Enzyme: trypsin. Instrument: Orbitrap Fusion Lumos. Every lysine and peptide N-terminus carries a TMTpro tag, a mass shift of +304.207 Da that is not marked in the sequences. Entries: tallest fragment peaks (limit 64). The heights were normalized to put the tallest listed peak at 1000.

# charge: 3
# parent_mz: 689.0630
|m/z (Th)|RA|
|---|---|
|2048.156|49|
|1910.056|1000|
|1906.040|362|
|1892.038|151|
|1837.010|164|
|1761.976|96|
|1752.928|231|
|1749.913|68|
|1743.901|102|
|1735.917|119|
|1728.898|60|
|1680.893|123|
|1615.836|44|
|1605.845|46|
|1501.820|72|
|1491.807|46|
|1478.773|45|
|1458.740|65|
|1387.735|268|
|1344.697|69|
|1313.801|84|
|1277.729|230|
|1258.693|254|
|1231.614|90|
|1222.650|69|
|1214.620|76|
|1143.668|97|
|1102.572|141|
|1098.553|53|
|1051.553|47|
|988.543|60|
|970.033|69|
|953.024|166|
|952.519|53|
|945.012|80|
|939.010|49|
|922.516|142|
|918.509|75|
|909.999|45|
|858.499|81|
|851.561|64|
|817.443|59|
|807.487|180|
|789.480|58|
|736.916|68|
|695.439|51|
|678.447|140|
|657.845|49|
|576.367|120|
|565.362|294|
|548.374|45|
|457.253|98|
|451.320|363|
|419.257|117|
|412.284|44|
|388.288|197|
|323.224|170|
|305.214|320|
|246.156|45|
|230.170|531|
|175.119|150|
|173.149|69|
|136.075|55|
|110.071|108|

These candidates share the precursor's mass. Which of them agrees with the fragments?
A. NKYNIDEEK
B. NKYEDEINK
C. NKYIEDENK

Option B, NKYEDEINK. Looking at matched b and y ions, we get 5 for A, 12 for B and 6 for C.

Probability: 0.99
Interpreted peaks: immonium Y = 136.08, whole tag = 305.21, b1 = 419.26, y1 = 451.32, y2 = 565.36, y3 = 678.45, y4-H2O = 789.48, y4 = 807.49, b2 = 851.56, y5 = 922.52, y6 = 1051.55, b4 = 1143.67, y7 = 1214.62, b5 = 1258.69, b6 = 1387.74